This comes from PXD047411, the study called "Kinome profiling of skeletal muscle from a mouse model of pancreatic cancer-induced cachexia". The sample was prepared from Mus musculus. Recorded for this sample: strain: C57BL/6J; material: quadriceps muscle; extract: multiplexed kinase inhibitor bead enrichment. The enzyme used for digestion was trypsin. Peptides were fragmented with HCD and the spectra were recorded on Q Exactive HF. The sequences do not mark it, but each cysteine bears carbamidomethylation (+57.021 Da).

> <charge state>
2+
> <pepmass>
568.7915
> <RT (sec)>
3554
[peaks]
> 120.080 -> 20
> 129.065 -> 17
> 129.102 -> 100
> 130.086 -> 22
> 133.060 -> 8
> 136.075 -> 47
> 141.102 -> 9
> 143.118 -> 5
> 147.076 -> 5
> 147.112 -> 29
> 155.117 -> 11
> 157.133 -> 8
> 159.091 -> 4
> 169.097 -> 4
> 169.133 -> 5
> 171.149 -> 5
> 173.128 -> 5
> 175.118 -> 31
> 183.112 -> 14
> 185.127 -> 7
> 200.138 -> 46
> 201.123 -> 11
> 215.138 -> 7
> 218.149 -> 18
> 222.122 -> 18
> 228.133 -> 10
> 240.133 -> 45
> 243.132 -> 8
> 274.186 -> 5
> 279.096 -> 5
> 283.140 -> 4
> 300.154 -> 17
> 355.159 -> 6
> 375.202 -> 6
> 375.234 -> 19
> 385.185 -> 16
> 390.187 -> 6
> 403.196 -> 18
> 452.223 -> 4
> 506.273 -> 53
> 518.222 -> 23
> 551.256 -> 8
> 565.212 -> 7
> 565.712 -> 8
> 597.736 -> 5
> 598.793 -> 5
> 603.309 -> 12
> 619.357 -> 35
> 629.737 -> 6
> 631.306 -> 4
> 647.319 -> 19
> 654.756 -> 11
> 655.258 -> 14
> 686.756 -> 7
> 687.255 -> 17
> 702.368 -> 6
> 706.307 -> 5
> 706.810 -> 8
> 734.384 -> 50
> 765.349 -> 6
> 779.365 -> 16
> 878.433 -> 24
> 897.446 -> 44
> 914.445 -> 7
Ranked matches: {"(-17.03)-QKYDIMTVR": "near certain, 99%"}
Modified residues: cyclisation to pyroglutamate on the N-terminus; Calculated mass: 1135.5696 Da; Mass error: -1.0 ppm; Share of listed intensity explained: 45%; Bonds covered: 7 of 8; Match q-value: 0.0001; Taxon: Mus musculus; Measured neutral mass: 1135.568 Da; Residues whose order the peaks leave open: Q1-K2
Fragment matches:
  136.075 immonium Y
  173.128 internal-TV-CO
  175.118 y1
  183.112 internal-TV-H2O
  201.123 internal-TV
  222.122 b2-H2O
  240.133 b2
  274.186 y2
  279.096 internal-YD
  375.202 a3
  375.234 y3
  385.185 b3-H2O
  403.196 b3
  506.273 y4
  518.222 b4
  603.309 a5
  619.357 y5
  631.306 b5
  734.384 y6
  897.446 y7
Likely co-fragmented peptide: IADLPPANPDHIGGYR/3 at m/z 569.29, with b2 185.127, b3 300.154, y4 452.223, y6 702.368, y8 914.445